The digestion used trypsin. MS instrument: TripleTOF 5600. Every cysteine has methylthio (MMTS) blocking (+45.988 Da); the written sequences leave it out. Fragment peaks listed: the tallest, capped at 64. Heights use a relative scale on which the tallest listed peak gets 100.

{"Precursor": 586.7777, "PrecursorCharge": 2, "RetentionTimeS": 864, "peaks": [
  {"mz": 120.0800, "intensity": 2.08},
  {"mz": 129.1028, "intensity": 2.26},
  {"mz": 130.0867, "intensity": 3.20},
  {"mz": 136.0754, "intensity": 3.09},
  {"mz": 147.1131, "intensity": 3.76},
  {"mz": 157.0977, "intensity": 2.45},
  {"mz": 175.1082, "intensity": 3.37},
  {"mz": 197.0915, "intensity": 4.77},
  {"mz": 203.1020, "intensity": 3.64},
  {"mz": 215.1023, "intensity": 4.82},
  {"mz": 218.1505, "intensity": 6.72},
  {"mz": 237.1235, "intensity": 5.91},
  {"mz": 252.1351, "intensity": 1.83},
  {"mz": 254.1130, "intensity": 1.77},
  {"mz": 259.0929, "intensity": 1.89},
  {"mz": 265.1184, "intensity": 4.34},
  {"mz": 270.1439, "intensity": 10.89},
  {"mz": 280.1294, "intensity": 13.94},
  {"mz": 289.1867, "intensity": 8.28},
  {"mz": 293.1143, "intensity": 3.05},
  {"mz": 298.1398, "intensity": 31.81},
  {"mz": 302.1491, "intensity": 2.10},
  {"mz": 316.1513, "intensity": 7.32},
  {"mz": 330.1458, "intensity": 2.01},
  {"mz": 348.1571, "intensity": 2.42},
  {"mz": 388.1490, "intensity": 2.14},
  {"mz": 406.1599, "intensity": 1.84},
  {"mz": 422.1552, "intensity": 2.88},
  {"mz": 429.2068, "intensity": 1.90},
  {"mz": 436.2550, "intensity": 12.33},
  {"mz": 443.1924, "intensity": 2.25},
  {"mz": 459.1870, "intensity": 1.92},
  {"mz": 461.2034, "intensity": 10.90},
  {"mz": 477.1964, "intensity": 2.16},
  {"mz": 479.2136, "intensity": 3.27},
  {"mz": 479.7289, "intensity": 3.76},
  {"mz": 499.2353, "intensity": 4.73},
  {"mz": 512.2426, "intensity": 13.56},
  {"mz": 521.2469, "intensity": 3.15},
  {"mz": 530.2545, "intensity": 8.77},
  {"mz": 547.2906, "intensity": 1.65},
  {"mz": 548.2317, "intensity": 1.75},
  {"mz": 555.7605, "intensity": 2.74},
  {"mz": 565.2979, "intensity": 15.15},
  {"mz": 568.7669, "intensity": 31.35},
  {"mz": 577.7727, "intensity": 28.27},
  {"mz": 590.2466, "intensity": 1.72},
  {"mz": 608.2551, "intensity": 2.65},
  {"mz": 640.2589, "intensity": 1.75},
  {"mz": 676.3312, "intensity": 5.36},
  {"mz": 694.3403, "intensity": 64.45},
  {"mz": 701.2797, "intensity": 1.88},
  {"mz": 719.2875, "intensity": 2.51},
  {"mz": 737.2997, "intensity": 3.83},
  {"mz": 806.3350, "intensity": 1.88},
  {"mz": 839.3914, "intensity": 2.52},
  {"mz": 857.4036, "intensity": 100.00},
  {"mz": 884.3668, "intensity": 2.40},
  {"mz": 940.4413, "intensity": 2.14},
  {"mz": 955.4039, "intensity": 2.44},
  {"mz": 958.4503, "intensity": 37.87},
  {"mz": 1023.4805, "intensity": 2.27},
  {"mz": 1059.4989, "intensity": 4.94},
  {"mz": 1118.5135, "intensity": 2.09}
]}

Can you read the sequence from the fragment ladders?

The uncharged mass of the precursor at m/z 586.7777 (2+) is 1171.541 Da.

y ladder, starting at 19.018 for water plus a proton, read from the C-terminus:
y1 147.1131: +128.0953 = K
y2 218.1505: +71.0374 = A
y3 289.1867: +71.0362 = A
y4 436.2550: +147.0683 = F
y5 565.2979: +129.0429 = E
y6 694.3403: +129.0424 = E
y7 857.4036: +163.0633 = Y
y8 958.4503: +101.0467 = T
y9 1059.4989: +101.0486 = T
The whole peptide (MH+) lies 113.05 above the last y ion, matching A with the terminal +42.01

The b series is read from the N-terminus and starts from a proton (1.007):
b2 215.1023: +214.0950 = a gap consistent with D + V
b3 316.1513: +101.0490 = T
b4 479.2136: +163.0623 = Y
b5 608.2551: +129.0415 = E
b6 737.2997: +129.0446 = E
b7 884.3668: +147.0671 = F
b8 955.4039: +71.0371 = A
Gap between the last b ion and the whole peptide (MH+, less water): 199.13 = a gap consistent with A + K

matched_peptide = [Acetyl]-ATTYEEFAAK; calculated_mass = 1171.540 Da.

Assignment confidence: secure, 99%
Fragment ions:
ion	m/z
y_1	147.1131
y_2	218.1505
y_3	289.1867
y_4	436.2550
y_5	565.2979
y_6	694.3403
y_7	857.4036
y_7++	429.2068
y_8	958.4503
y_8++	479.7289
y_9	1059.4989
y_9++	530.2545
b_2	215.1023
b_3	316.1513
b_4	479.2136
b_5	608.2551
b_6	737.2997
b_7	884.3668
b_8	955.4039
y_1-H2O	129.1028
y_1-NH3	130.0867
y_5-H2O	547.2906
y_6-H2O	676.3312
y_7-H2O	839.3914
y_8-H2O	940.4413
y_9-H2O++	521.2469
b_2-H2O	197.0915
b_3-H2O	298.1398
b_4-H2O	461.2034
b_5-H2O	590.2466
b_6-H2O	719.2875
precursor-H2O++	577.7727
internal TT-CO	175.1082
internal TT	203.1020
internal TY-CO	237.1235
internal EE	259.0929
internal TY	265.1184
internal YE	293.1143
internal EFA-H2O	330.1458
internal EFA	348.1571
internal EEF-H2O	388.1490
internal EEF	406.1599
internal YEE	422.1552
internal EEFA	477.1964
imm(F)	120.0800
imm(Y)	136.0754